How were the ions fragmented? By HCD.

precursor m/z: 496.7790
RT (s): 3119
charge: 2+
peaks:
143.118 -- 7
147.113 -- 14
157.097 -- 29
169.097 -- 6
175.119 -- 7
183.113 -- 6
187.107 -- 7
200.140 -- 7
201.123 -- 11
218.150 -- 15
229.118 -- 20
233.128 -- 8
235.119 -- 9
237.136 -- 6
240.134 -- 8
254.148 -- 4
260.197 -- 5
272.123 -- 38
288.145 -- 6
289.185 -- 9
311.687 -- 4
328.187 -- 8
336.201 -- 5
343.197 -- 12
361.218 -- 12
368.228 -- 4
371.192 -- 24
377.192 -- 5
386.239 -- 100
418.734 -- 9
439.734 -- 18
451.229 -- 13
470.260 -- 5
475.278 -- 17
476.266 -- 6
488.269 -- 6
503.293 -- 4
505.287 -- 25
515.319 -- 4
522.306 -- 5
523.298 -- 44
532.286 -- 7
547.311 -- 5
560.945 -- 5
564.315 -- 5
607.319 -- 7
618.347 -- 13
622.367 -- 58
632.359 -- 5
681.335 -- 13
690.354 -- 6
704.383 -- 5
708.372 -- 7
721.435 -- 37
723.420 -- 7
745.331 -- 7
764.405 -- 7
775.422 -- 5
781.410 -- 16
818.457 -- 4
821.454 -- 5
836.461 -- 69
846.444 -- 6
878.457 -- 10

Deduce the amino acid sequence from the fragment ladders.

For the precursor at m/z 496.7790 in charge state 2+, the neutral mass is 991.543 Da.

y series | from C-terminus | start H2O + H+ (19.018):
y1 147.113: +128.095 = K
y2 218.150: +71.037 = A
y3 289.185: +71.035 = A
y4 386.239: +97.054 = P
y5 523.298: +137.059 = H
y6 622.367: +99.069 = V
y7 721.435: +99.068 = V
y8 836.461: +115.026 = D
Last y -> MH+ (whole peptide): 156.09 = a gap that may be R, or G + V (this step gives no order)

b series | from N-terminus | start H+ (1.007):
b? 157.097: +156.090 = a gap that may be R, or G + V (this step gives no order)
b? 272.123: +115.026 = D
b? 371.192: +99.069 = V
b? 470.260: +99.068 = V
b? 607.319: +137.059 = H
b? 846.444: +239.125 = an open gap
Last b ion to whole peptide (MH+, less water): 128.10 = K

The steps fix [gap 156.090]DVVHPAAK, where a mass stands for residues that they leave open.

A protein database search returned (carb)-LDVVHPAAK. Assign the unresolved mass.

156.090 = (carb)-L (calculated 156.090)
Total: 991.545 Da calculated, 991.543 Da from the precursor.

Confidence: 0.99
What each peak is: 386.239 y4 | 836.461 y8 | 622.367 y6 | 523.298 y5 | 272.123 b2 | 721.435 y7 | 157.097 b1 | 371.192 b3 | 218.150 y2 | 147.113 y1 | 451.229 int(DVVH) | 361.218 y7 2+ | 343.197 a3 | 201.123 y2-NH3 | 418.734 y8 2+ | 235.119 int(HP) | 289.185 y3 | 240.134 int(PAA) | 200.140 y2-H2O | 607.319 b5 | 488.269 prec-NH3 2+ | 846.444 b8 | 237.136 int(VH) | 169.097 int(PA) | 336.201 int(VVH) | 377.192 int(HPAA) | 470.260 b4 | 818.457 y8-H2O | 311.687 y6 2+ | 368.228 y4-H2O